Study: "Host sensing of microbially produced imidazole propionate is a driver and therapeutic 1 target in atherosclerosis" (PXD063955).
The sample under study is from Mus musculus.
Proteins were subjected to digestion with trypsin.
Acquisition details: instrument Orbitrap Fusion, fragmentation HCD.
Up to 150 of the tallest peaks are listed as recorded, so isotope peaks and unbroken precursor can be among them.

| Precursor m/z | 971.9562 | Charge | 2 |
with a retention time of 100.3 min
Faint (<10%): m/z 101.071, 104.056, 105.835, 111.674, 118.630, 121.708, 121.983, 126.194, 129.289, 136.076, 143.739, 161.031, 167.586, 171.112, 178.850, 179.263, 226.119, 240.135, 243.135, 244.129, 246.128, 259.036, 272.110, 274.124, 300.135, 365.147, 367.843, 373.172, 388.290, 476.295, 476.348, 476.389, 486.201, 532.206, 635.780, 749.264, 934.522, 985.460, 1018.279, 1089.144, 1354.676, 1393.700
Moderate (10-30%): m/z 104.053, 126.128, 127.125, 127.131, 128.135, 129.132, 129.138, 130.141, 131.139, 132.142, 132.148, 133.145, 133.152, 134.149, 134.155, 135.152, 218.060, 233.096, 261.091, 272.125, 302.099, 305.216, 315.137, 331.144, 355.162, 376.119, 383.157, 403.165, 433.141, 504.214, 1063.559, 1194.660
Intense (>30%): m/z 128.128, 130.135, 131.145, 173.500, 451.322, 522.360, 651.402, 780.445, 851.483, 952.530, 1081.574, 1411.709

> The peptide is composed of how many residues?
The peptide has 15 residues.

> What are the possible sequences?
MEDGVGC[+57.0215]LETAEEAK[+304.2071], 0.99

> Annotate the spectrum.
m/z 104.05: immonium M
m/z 126.13: reporter
m/z 127.13: reporter
m/z 127.13: reporter
m/z 128.13: reporter
m/z 128.14: reporter
m/z 129.13: reporter
m/z 129.14: reporter
m/z 130.14: reporter
m/z 130.14: reporter
m/z 131.14: reporter
m/z 131.15: reporter
m/z 132.14: reporter
m/z 132.15: reporter
m/z 133.15: reporter
m/z 133.15: reporter
m/z 134.15: reporter
m/z 134.16: reporter
m/z 135.15: reporter
m/z 218.06: GC[+57.0215] internal
m/z 233.10: a2
m/z 243.14: LE internal
m/z 246.13: C[+57.0215]L-28 internal
m/z 261.09: b2
m/z 272.13: DGV internal
m/z 274.12: C[+57.0215]L internal
m/z 302.10: EDG internal
m/z 305.22: intact tag
m/z 331.14: GC[+57.0215]L internal
m/z 376.12: b3
m/z 403.17: C[+57.0215]LE internal
m/z 433.14: b4
m/z 451.32: y1
m/z 504.21: a5
m/z 522.36: y2
m/z 532.21: b5
m/z 651.40: y3
m/z 749.26: b7
m/z 780.45: y4
m/z 851.48: y5
m/z 934.52: y6-18
m/z 952.53: y6
m/z 1063.56: y7-18
m/z 1081.57: y7
m/z 1194.66: y8
m/z 1393.70: y10-18
m/z 1411.71: y10